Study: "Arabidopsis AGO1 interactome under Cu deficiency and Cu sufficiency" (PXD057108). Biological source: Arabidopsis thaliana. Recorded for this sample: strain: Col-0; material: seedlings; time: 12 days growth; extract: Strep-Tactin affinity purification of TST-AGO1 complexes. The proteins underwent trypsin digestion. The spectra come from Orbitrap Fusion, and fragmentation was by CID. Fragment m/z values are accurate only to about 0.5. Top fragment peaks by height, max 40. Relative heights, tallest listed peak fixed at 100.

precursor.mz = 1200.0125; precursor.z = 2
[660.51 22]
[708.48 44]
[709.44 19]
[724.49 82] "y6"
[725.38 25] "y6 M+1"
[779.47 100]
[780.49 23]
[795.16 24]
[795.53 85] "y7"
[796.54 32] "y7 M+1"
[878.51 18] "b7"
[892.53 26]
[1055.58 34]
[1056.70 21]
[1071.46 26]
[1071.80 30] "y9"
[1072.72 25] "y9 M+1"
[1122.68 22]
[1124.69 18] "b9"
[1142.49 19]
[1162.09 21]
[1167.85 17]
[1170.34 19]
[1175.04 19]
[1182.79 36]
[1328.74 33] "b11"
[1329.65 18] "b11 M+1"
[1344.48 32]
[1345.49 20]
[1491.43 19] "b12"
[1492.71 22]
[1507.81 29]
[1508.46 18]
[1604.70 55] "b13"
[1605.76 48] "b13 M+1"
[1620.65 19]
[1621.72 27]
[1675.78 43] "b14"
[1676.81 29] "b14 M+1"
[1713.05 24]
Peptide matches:
* (-17.03)-QYNLDNM(+15.99)MDGFYIAPAFM(+15.99)DK, probability 45%
* (-17.03)-QYNLDNMM(+15.99)DGFYIAPAFM(+15.99)DK, probability 30%
* (-17.03)-QYNLDNM(+15.99)M(+15.99)DGFYIAPAFMDK, probability 15%